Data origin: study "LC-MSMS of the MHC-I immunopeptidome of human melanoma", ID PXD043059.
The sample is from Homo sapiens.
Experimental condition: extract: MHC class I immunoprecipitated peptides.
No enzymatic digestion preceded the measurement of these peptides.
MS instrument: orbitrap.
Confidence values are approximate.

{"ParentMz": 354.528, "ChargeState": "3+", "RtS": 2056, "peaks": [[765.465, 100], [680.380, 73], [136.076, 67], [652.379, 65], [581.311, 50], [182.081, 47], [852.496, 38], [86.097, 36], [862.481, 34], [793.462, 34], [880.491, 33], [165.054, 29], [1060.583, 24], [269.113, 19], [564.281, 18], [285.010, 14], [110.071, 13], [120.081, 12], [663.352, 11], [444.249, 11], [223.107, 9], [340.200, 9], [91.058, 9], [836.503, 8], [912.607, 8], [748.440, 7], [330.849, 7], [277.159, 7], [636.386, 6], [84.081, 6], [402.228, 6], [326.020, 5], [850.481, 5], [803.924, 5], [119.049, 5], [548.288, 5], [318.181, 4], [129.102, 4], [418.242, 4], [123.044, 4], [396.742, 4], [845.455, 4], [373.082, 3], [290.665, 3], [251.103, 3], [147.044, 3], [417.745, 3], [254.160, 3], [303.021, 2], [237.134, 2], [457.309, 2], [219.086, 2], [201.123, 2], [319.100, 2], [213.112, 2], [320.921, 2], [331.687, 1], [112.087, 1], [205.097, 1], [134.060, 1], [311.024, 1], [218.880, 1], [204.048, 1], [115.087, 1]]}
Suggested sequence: RMRHVISY
Confidence: very strong, 98%
Theoretical neutral mass: 1060.5600 Da
From protein: Cytochrome b-c1 complex subunit 8 (UQCRQ, O14949)
Residues: 10-17
Species: Homo sapiens
Marked peaks: 86.097: imm(L/I) | 110.071: imm(H) | 112.087: imm(R-17) | 136.076: imm(Y) | 182.081: y1 | 201.123: IS internal | 237.134: HV internal | 251.103: y2-18 | 269.113: y2 | 331.687: b5-18(2+) | 444.249: b3 | 564.281: b4-17 | 581.311: b4 | 652.379: a5 | 663.352: b5-17 | 680.380: b5 | 765.465: a6 | 793.462: b6 | 852.496: a7 | 862.481: b7-18 | 880.491: b7